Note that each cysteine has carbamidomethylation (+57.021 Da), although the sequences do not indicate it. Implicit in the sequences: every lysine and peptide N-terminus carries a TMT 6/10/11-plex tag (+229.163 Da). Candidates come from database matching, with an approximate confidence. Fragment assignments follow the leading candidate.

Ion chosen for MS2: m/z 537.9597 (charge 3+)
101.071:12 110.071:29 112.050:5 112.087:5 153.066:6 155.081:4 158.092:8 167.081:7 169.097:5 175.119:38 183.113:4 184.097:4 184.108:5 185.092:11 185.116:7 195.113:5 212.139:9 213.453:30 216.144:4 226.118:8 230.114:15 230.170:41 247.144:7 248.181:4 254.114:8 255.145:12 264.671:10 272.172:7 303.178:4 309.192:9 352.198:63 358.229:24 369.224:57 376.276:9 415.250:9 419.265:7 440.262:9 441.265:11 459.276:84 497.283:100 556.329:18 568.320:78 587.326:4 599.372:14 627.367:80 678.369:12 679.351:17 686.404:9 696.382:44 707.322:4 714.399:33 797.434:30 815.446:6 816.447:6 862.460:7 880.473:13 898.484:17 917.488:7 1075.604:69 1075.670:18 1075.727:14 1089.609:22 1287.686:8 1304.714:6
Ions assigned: 101.07 (imm Q), 112.09 (imm R-NH3), 158.09 (y1-NH3+), 169.10 (int(PA)), 175.12 (y1+), 185.12 (y3++), 195.11 (int(PP)), 226.12 (int(GAP)), 230.11 (int(TQ)), 230.17 (whole tag), 255.15 (y2-NH3+), 272.17 (y2+), 352.20 (y3-NH3+), 358.23 (b1+), 369.22 (y3+), 440.26 (y4+), 441.27 (b2-H2O+), 459.28 (b2+), 497.28 (y5+), 556.33 (b3+), 568.32 (y6+), 599.37 (a4+), 627.37 (b4+), 679.35 (y7-NH3+), 686.40 (a5+), 696.38 (y7+), 714.40 (b5+), 797.43 (y8+), 815.45 (b6+), 816.45 (b6+ iso1)
Best hit: QTPASTTQAGAPPR
Reliability: very strong
Other candidates: none
Chemical formula: C65[13C]4H115N20[15N]O23
Matched intensity: 69%
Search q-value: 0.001
Cleavage: one end was not made by the enzyme
Stretches of unproven order: none

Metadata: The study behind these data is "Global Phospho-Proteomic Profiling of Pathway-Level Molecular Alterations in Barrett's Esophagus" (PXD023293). In terms of species, the sample is from Homo sapiens. Sample conditions: material: esophageal biopsy; multiplexed: Barrett's esophagus, paired adjacent normal and non-Barrett's control biopsies. Proteolysis: trypsin. Instrument = Q Exactive HF-X. Where isotope peaks gave a fragment's charge, it was converted to its singly charged m/z.